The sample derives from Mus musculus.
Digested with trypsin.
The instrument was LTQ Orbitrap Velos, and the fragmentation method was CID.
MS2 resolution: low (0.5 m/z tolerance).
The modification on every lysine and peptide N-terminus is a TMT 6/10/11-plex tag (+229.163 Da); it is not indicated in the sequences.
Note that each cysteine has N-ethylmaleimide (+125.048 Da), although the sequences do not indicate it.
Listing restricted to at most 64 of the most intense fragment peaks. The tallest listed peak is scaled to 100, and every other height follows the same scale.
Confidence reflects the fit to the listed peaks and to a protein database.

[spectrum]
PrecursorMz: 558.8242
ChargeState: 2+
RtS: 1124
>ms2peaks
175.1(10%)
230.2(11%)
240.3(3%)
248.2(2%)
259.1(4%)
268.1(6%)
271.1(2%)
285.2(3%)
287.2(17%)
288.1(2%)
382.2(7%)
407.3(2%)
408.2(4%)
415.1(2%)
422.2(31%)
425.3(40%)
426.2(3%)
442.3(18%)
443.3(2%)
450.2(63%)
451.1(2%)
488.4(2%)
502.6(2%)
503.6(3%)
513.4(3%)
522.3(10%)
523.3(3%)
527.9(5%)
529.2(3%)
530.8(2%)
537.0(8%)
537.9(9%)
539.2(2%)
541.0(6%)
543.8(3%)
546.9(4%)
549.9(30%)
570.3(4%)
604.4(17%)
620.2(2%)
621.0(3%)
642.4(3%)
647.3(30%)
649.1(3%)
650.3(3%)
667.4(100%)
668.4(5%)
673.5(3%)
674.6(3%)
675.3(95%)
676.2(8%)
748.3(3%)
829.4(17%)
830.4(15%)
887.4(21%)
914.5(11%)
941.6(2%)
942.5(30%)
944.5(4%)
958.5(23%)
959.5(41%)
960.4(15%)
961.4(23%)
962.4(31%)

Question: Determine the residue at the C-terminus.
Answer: Arginine, R.

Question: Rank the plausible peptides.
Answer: GYPGAPGLR (prob. 99%)

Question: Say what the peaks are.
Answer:
- 667.4: y7
- 675.3: b5
- 450.2: b2
- 425.3: y4-NH3
- 422.2: a2
- 549.9: precursor-H2O^2
- 942.5: b8
- 442.3: y4
- 287.2: b1
- 829.4: b7
- 604.4: b4
- 914.5: a8
- 175.1: y1
- 676.2: b5 iso1
- 668.4: y7 iso1
- 570.3: y6
- 259.1: a1
- 529.2: b3-H2O
- 513.4: y5
- 650.3: y7-NH3
- 426.2: y4-NH3 iso1
- 451.1: b2 iso1
- 443.3: y4 iso1
- 271.1: y2-NH3

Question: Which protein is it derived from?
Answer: Collagen alpha-1(IV) chain (Col4a1, P02463), residues 347 to 355.

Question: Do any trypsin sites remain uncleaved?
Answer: Count: 0.

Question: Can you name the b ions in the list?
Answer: b1, b2, b4, b5, b7 and b8.